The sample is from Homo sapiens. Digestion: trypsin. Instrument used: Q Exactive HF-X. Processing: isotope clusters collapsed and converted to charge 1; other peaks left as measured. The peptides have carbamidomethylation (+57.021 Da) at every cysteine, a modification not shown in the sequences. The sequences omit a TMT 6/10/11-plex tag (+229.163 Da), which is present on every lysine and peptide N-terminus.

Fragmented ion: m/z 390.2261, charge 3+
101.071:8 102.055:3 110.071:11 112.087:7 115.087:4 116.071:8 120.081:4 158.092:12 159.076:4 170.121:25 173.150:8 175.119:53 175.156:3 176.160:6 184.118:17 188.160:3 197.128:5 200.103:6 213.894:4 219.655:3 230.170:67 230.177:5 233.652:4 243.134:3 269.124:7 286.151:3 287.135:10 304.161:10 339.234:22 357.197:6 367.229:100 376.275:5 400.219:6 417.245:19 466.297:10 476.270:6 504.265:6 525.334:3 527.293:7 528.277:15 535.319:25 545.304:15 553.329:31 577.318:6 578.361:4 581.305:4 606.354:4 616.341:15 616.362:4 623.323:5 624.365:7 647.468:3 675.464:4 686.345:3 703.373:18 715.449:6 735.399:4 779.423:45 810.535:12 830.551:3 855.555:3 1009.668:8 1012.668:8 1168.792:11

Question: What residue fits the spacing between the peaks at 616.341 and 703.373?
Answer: gap=87.032; residue=serine (S); residue mass=87.032

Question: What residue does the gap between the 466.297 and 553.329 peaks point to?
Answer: Observed 87.032, residue mass 87.032, matched to serine (S).

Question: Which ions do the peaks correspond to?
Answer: 175.119 = y1, 304.161 = y2, 417.245 = y3, 545.304 = y4, 616.341 = y5, 703.373 = y6, 367.229 = b1, 184.118 = b1^2, 466.297 = b2, 233.652 = b2^2, 553.329 = b3, 624.365 = b4, 158.092 = y1-17, 286.151 = y2-18, 287.135 = y2-17, 400.219 = y3-17, 527.293 = y4-18, 528.277 = y4-17, 686.345 = y6-17, 535.319 = b3-18, 606.354 = b4-18, 735.399 = b5-17, 339.234 = a1, 525.334 = a3, 159.076 = internal SA, 200.103 = internal AQ, 243.134 = internal LE, 101.071 = Q immonium, 102.055 = E immonium, 110.071 = H immonium, 112.087 = R-17 immonium, 230.170 = intact tag

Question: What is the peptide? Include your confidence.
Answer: HVSAQLER
ID confidence: 0.99

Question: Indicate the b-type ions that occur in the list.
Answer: b1, b2, b3 and b4.